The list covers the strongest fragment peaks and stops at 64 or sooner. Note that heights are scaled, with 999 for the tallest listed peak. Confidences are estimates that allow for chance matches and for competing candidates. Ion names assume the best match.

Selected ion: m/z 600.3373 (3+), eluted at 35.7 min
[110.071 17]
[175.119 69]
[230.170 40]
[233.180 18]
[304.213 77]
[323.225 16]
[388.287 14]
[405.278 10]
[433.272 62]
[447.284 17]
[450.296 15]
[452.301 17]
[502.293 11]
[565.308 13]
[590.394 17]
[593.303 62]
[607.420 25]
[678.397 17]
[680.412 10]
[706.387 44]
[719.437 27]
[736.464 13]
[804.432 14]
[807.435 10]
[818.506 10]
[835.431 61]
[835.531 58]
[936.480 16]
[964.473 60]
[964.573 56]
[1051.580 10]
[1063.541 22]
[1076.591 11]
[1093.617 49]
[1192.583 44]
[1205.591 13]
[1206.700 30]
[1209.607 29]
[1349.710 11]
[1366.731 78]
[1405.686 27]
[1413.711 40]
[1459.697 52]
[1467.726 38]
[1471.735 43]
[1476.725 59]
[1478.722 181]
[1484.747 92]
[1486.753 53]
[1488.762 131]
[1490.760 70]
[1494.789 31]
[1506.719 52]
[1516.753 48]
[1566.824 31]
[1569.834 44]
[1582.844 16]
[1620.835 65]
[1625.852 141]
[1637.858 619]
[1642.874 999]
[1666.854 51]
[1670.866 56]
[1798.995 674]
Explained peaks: 175.12 is y1 | 304.21 is y2²⁺ | 405.28 is a1 | 433.27 is b1 | 565.31 is a2 | 590.39 is y2-NH3 | 593.30 is b2 | 607.42 is y2 | 678.40 is a3 | 706.39 is b3 | 719.44 is y3-NH3 | 736.46 is y3 | 804.43 is b8-NH3²⁺ | 807.44 is a4 | 818.51 is y4-NH3 | 835.43 is b4 | 835.53 is y4 | 936.48 is a5 | 964.47 is b5 | 964.57 is y5 | 1063.54 is b6 | 1076.59 is y6-NH3 | 1093.62 is y6 | 1192.58 is b7 | 1206.70 is y7 | 1349.71 is y8-NH3 | 1366.73 is y8 | 1799.00 is prec
Best match: [TMTpro]-QC[Carbamidomethyl]IEEVEK[TMTpro]R (secure, 99%)
Modified residues: a TMTpro tag on the N-terminus, carbamidomethylation on C2 and a TMTpro tag on K8
Elemental formula: C64[13C]14H133N17[15N]4O24S
Theoretical neutral mass: 1797.9904 Da
Bond coverage: 8 of 8
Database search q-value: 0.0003

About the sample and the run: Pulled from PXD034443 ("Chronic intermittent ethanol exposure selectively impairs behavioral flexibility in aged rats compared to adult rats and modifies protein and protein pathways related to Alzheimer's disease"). The origin of the sample is Rattus norvegicus. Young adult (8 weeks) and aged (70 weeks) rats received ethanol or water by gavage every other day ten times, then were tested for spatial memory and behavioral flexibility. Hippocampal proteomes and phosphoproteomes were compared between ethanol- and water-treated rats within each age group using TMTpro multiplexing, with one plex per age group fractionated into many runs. Recorded for this sample: material: hippocampus; time: young adult (8 weeks old at start); tmt mix: ethanol gavage and water gavage rats; fraction: 18. Digestion: trypsin. These spectra were measured on Q Exactive HF.